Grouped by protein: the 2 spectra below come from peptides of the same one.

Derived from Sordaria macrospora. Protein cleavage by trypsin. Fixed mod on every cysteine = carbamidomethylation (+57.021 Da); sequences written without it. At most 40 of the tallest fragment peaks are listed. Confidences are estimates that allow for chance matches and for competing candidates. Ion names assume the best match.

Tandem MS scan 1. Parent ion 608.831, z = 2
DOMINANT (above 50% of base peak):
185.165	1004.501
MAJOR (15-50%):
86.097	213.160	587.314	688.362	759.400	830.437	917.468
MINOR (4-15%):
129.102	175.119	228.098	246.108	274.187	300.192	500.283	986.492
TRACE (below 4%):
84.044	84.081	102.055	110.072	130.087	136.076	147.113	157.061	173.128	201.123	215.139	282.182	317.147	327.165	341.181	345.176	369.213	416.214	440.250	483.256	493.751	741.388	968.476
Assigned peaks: y1 +R at 175.119, y2 +V at 274.187, y4 +PE at 500.283, y5 +S at 587.314, y6 +T at 688.362, y7 +A at 759.400, y8 +A at 830.437, y9 +S at 917.468, y10 +S at 1004.501, b2 +VI at 213.160, b3 +S at 300.192, y4-NH3 at 483.256, y7-H2O at 741.388, y10-H2O at 986.492, y10-H2O++ at 493.751, b3-H2O at 282.182, b4-H2O at 369.213, b5-H2O at 440.250, a2 at 185.165, int. IS-CO at 173.128, int. IS at 201.123, int. SSA-H2O at 228.098, int. SSA at 246.108, int. SSAA at 317.147, immonium E-H2O at 84.044, immonium L/I at 86.097, immonium E at 102.055
Possible identities:
1. VISSAATSPEVR, high

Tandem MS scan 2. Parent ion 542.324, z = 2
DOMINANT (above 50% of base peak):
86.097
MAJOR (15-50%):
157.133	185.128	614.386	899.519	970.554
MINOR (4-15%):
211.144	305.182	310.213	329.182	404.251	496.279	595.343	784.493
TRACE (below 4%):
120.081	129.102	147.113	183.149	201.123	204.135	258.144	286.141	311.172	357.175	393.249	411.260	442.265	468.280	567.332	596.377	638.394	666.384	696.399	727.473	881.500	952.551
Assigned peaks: y1 +K at 147.113, y2 +G at 204.135, y3 +T at 305.182, y4 +V at 404.251, y6 +PL at 614.386, y7 +L at 727.473, y8 +G at 784.493, y9 +N(deam) at 899.519, y10 +A at 970.554, b2 +IA at 185.128, b4 +N(deam)G at 357.175, y1-H2O at 129.102, y6-H2O at 596.377, y9-H2O at 881.500, y10-H2O at 952.551, a2 at 157.133, a4 at 329.182, int. LP-CO at 183.149, int. VT at 201.123, int. LP at 211.144, int. VTG at 258.144, int. N(deam)GL at 286.141, int. PLV at 310.213, int. PLVT at 411.260, int. PLVTG at 468.280, immonium L/I at 86.097
Possible identities:
1. IAN(deam)GLPLVTGK, high

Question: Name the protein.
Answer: eIF-2-alpha kinase activator GCN1 (SMACR_07644, A0A8S8ZWV6).